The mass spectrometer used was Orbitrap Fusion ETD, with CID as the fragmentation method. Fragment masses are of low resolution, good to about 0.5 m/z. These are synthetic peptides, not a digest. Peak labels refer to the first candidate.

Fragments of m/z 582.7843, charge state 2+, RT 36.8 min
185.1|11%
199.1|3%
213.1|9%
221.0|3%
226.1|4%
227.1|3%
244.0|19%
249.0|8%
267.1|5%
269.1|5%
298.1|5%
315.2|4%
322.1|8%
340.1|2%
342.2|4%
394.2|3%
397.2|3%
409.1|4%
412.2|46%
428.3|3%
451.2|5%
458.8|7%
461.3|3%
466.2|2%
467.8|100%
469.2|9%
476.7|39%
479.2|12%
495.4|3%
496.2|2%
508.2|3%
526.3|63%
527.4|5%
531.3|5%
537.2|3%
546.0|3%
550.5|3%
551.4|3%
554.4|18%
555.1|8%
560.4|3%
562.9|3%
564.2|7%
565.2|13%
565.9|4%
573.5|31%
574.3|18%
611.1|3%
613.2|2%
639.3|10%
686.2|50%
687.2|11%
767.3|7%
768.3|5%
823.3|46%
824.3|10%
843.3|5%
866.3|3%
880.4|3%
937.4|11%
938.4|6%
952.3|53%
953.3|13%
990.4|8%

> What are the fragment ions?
{"y2 +FR": 322.1, "y3 +F": 469.2, "y4 +G": 526.3, "y5 +C[+57.0215]": 686.2, "y6 +H": 823.3, "y6^2": 412.2, "y7 +E": 952.3, "y7^2": 476.7, "b2 +LV": 213.1, "b3 +E": 342.2, "b4 +H": 479.2, "b5 +C[+57.0215]": 639.3, "b7 +GF": 843.3, "b8 +F": 990.4, "y7-H2O^2": 467.8, "b4-H2O": 461.3, "a2": 185.1, "p-H2O^2": 573.5, "y4+i": 527.4, "y5+i": 687.2, "y6+i": 824.3, "y7+i": 953.3}

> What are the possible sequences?
LVEHC[+57.0215]GFFR 99%